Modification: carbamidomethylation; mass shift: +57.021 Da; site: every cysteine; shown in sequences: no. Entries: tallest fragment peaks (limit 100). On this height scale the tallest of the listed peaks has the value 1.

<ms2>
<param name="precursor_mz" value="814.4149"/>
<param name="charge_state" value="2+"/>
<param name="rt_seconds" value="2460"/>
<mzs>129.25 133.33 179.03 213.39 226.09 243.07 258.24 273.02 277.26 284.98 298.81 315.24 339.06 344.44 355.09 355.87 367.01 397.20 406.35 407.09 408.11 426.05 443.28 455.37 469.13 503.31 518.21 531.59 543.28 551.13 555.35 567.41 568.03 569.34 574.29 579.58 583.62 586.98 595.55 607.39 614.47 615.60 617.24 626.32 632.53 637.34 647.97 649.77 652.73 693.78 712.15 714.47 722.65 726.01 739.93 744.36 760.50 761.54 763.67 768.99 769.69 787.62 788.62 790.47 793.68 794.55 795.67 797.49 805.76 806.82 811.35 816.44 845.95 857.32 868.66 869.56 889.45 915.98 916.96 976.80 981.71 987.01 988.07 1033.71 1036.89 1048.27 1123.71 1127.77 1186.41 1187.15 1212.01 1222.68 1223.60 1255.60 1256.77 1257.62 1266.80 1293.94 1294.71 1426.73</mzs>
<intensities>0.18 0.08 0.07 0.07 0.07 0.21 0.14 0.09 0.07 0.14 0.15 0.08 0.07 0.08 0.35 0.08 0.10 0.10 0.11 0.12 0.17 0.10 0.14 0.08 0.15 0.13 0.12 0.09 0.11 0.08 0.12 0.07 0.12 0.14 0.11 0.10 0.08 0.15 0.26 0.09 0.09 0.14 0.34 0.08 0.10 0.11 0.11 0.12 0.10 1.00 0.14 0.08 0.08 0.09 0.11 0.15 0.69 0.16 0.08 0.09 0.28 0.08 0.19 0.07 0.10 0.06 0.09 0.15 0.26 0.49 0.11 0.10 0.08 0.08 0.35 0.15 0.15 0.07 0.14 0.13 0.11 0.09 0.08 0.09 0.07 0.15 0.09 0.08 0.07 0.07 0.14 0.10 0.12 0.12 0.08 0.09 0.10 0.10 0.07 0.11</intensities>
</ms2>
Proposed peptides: {"IELNRLEPAGEACR": "99%"}
Precursor error: +0.3 ppm | Bond coverage: 7 of 13 | Order not shown by the fragments: I1-E2, L3-R5, P8-A9, G10-E11, C13-R14
Peak annotations: 243.07 [b2+] | 406.35 [y3+] | 518.21 [y4-NH3+] | 574.29 [y5-H2O+] | 626.32 [b5+] | 693.78 [y12++] | 722.65 [b6-NH3+] | 760.50 [y7+] | 761.54 [y7+ isotope] | 805.76 [prec-H2O++] | 868.66 [b7+] | 869.56 [b7+ isotope] | 889.45 [y8+] | 1036.89 [b9+] | 1222.68 [b11+] | 1293.94 [b12+]

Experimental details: This one is from Methylorubrum extorquens PA1. Sample details: strain: PA1; material: bacterial cells; setting: in planta (Arabidopsis thaliana phyllosphere). Proteins were digested with trypsin. These are HCD spectra acquired on Orbitrap Fusion. Fragment masses are of low resolution, good to about 0.5 m/z.